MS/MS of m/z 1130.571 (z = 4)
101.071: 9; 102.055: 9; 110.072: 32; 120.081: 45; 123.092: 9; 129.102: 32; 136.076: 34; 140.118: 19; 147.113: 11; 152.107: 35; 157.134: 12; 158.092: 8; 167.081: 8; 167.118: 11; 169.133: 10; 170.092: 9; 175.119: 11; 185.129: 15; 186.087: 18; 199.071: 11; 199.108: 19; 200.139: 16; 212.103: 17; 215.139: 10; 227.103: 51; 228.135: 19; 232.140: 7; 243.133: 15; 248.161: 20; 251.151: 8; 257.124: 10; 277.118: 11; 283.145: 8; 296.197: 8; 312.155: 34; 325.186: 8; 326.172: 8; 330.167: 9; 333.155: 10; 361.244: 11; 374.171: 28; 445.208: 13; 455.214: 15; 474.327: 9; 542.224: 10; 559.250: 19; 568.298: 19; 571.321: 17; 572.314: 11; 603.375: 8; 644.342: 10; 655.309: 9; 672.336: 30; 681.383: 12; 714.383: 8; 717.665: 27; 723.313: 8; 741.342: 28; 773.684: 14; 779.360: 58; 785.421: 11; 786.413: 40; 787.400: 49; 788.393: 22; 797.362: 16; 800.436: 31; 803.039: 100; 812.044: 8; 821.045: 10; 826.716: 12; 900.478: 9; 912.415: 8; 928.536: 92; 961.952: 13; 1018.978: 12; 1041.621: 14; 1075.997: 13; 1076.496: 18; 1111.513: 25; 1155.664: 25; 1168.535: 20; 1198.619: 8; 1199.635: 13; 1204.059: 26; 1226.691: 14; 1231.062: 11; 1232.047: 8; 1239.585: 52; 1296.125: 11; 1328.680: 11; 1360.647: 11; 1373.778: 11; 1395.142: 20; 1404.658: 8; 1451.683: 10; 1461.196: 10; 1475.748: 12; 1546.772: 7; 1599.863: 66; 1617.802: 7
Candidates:
1. [-17.0265]-QTMEIHHTK[+68.0262]HHQTYVNNANAALESLPEFANLPVEELITK: 0.90
Modifications: cyclisation to pyroglutamate on the N-terminus and crotonylation on K9
Elemental formula: C201H308N54O63S
Share of listed intensity explained: 74%
Cleavages seen: 22 of 38
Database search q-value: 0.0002
Protein match: Superoxide dismutase [Mn] (sodA, P66828)
Protein positions: 22-60
Measured neutral mass: 4518.255 Da
Residues whose order the peaks leave open: Q1-H6, H7-Y14, S24-L25, P26-E27, P32-E34
Peak labels:
- imm Q, 101.07
- imm E, 102.06
- imm H, 110.07
- imm F, 120.08
- y1-H2O, 129.10
- imm Y, 136.08
- y1, 147.11
- AL-CO internal, 157.13
- NA-CO internal, 158.09
- AL internal, 185.13
- NA internal, 186.09
- PE-CO internal, 199.11
- NL-CO internal, 200.14
- IT internal, 215.14
- PE internal, 227.10
- NL internal, 228.14
- EI internal, 243.13
- y2, 248.16
- IH internal, 251.15
- ANA internal, 257.12
- EF internal, 277.12
- LES-H2O internal, 312.16
- NLP internal, 325.19
- PVE internal, 326.17
- LES internal, 330.17
- FAN internal, 333.16
- y3, 361.24
- PEF internal, 374.17
- PEFA internal, 445.21
- PVEE internal, 455.21
- y4, 474.33
- PEFAN internal, 559.25
- PVEEL internal, 568.30
- y5, 603.38
- PEFANL internal, 672.34
- PVEELI internal, 681.38
- b17^3, 717.67
- b6, 723.31
- b18^3, 741.34
- b19^3, 779.36
- y14^2, 800.44
- b20^3, 803.04
- b21^3, 826.72
- b14^2, 912.42
- y8, 928.54
- b15^2, 961.95
- b16^2, 1018.98
- y9, 1041.62
- b17^2, 1076.00
- b17^2 isotope, 1076.50
- b18^2, 1111.51
- y10, 1155.66
- b19^2, 1168.54
- b20^2, 1204.06
- y11, 1226.69
- b21-NH3^2, 1231.06
- b21^2, 1239.59
- b22^2, 1296.13
- b23^2, 1360.65
- y12, 1373.78
- b24-H2O^2, 1395.14
- b25-H2O^2, 1451.68
- y14, 1599.86

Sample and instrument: The specimen is from Escherichia coli. Experimental condition: material: whole-cell protein; genotype: wild type; extract: crotonyl-lysine peptide enrichment. Digestion enzyme: trypsin. Run on Q Exactive, fragmented with HCD.